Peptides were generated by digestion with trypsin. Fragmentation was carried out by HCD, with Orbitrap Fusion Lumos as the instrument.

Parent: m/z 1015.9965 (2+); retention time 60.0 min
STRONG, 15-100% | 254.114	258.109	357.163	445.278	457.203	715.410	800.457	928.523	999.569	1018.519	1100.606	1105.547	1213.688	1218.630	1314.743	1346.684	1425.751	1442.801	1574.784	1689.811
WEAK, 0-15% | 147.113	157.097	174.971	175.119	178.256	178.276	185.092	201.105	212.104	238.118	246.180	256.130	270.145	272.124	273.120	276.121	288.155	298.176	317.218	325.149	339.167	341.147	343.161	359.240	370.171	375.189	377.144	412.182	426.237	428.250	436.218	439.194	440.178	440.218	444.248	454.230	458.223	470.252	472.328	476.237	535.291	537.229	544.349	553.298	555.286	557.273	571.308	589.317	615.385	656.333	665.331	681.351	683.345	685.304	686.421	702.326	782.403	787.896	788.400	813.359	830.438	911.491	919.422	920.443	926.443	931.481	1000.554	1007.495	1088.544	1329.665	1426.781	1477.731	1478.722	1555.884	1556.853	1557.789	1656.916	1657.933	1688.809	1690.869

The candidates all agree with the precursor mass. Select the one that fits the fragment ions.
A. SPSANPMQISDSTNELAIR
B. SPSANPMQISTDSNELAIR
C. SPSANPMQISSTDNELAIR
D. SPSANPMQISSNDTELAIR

Pick C, SPSANPMQISSTDNELAIR.

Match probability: 0.99
Peak identities:
175.12 y1 +R
359.24 y3 +AI
472.33 y4 +L
715.41 y6 +NE
830.44 y7 +D
931.48 y8 +T
1018.52 y9 +S
1105.55 y10 +S
1218.63 y11 +I
1346.68 y12 +Q
1477.73 y13 +M
1574.78 y14 +P
787.90 y14^2
1688.81 y15 +N
185.09 b2 +SP
272.12 b3 +S
343.16 b4 +A
457.20 b5 +N
685.30 b7 +PM
813.36 b8 +Q
926.44 b9 +I
1329.67 y12-NH3
665.33 y12-NH3^2
254.11 b3-H2O
325.15 b4-H2O
439.19 b5-H2O
440.18 b5-NH3
537.23 b6-NH3
157.10 a2
212.10 int NP
238.12 int PSA-H2O
256.13 int PSA
270.15 int ISS-H2O
273.12 int SAN
288.16 int ISS
370.17 int PSAN
557.27 int PMQIS
788.40 y14^2+i
1478.72 y13+i
1689.81 y15+i
Looks chimeric with: TSSVTLQTITAQNAAVQAVK/2 at m/z 1016.06, with y1 147.11, y2 246.18, b3 276.12, y3 317.22, b4 375.19, y4 445.28, b5 476.24, y5 544.35, b6 589.32, y6 615.39, y7 686.42, y9 928.52, y11 1100.61, y12 1213.69, y13 1314.74, y14 1442.80, y15 1555.88